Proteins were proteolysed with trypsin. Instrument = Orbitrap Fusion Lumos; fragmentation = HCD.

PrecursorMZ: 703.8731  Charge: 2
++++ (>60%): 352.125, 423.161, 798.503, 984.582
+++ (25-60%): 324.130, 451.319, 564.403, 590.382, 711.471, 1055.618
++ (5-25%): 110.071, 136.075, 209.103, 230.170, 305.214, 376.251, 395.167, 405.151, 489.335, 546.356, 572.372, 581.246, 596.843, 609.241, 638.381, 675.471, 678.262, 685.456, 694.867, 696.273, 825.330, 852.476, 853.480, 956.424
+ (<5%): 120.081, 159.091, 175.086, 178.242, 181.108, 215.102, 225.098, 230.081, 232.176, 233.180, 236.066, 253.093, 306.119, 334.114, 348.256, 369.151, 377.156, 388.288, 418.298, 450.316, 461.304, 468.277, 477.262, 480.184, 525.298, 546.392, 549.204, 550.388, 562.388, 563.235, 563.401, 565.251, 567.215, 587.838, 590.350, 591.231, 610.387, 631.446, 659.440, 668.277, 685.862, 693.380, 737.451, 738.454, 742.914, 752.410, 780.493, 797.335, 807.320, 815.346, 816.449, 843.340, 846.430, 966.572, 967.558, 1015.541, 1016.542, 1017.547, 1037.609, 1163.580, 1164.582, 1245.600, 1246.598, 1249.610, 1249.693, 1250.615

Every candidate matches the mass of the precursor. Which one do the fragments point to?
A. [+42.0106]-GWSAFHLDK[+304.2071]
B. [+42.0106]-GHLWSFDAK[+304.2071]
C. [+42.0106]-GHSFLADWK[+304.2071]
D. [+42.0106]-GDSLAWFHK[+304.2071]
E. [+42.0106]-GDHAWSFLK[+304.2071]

E, peptide [+42.0106]-GDHAWSFLK[+304.2071]. How many b and y ions match? 2 for A, 2 for B, 3 for C, 3 for D and 13 for E.

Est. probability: 0.99
Identified fragments:
  110.07 immonium H
  120.08 immonium F
  159.09 immonium W
  181.11 HA-CO internal
  209.10 HA internal
  225.10 DH-CO internal
  253.09 DH internal
  305.21 intact tag
  324.13 a3
  334.11 b3-H2O
  352.13 b3
  395.17 a4
  405.15 b4-H2O
  423.16 b4
  451.32 y1
  546.39 y2-H2O
  564.40 y2
  581.25 a5
  587.84 y7-H2O^2+
  591.23 b5-H2O
  596.84 y7^2+
  609.24 b5
  668.28 a6
  678.26 b6-H2O
  694.87 p-H2O^2+
  696.27 b6
  711.47 y3
  780.49 y4-H2O
  798.50 y4
  815.35 a7
  825.33 b7-H2O
  843.34 b7
  956.42 b8
  966.57 y5-H2O
  967.56 y5-NH3
  984.58 y5
  1037.61 y6-H2O
  1055.62 y6